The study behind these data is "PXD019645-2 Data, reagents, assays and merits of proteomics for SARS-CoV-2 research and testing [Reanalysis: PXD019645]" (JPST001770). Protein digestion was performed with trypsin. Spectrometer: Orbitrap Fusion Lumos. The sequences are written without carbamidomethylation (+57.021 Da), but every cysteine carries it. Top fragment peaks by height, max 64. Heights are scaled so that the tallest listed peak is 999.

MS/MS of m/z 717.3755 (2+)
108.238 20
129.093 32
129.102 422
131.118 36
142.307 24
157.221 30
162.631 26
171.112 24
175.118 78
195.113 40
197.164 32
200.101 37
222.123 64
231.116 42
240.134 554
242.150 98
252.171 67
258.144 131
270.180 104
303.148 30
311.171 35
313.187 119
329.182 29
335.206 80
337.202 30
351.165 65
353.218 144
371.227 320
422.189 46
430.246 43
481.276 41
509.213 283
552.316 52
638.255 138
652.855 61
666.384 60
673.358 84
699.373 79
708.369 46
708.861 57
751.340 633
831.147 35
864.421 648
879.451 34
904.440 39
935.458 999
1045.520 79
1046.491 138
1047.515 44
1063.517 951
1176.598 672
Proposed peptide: EKIQAIIESCSR
Estimated confidence: 0.99
Chemical formula: C59H104N18O21S; Calculated mass: 1432.7344 Da; Precursor mass error: +1.4 ppm; Cleavages seen: 9 of 11; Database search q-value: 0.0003; Precursor neutral mass: 1432.736 Da
Assignments: y_1 175.118 | QA internal 200.101 | b_2-H2O 240.134 | IQ internal 242.150 | b_2 258.144 | IQA internal 313.187 | b_3-H2O 353.218 | b_3 371.227 | b_4-H2O 481.276 | y_4 509.213 | b_5-H2O 552.316 | y_5 638.255 | y_11 2+ 652.855 | b_6-NH3 666.384 | parent-H2O 2+ 708.369 | parent-NH3 2+ 708.861 | y_6 751.340 | y_7 864.421 | y_8 935.458 | y_9-NH3 1046.491 | y_9 1063.517 | y_10 1176.598